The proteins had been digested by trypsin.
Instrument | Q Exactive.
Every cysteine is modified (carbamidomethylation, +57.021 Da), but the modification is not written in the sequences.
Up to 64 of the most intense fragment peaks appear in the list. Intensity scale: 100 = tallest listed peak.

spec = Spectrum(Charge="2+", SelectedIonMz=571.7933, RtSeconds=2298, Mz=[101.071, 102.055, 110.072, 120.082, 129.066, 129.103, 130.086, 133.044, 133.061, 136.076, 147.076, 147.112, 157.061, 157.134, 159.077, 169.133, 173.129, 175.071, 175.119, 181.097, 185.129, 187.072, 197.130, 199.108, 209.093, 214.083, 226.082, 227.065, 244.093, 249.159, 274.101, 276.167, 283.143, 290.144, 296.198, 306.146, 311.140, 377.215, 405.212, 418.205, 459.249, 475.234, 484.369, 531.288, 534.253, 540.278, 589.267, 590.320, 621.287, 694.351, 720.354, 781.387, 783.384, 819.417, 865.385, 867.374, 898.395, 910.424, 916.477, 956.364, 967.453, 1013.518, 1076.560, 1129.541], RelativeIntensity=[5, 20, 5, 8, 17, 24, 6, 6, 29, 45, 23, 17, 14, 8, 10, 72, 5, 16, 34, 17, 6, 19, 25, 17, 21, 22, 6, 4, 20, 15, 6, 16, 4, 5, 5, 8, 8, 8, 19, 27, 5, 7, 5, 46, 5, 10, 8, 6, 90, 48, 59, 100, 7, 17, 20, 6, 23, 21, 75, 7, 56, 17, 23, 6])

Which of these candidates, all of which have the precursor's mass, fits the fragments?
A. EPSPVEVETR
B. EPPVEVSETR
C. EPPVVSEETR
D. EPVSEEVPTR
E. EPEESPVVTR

EPPVVSEETR, candidate C.

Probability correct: 90%
Marked peaks:
- 102.055: a1
- 175.119: y1
- 199.108: a2
- 209.093: b2-H2O
- 276.167: y2
- 296.198: internal-PVV
- 306.146: b3-H2O
- 311.140: y5^2
- 405.212: y3
- 534.253: y4
- 621.287: y5
- 720.354: y6
- 819.417: y7
- 916.477: y8
- 1013.518: y9
Probably mixed in: SSGESYLQDR (2+, m/z 571.26): b2 175.071, y2 290.144, y3 418.205, y4 531.288, y5 694.351, y6 781.387, y7 910.424, y8 967.453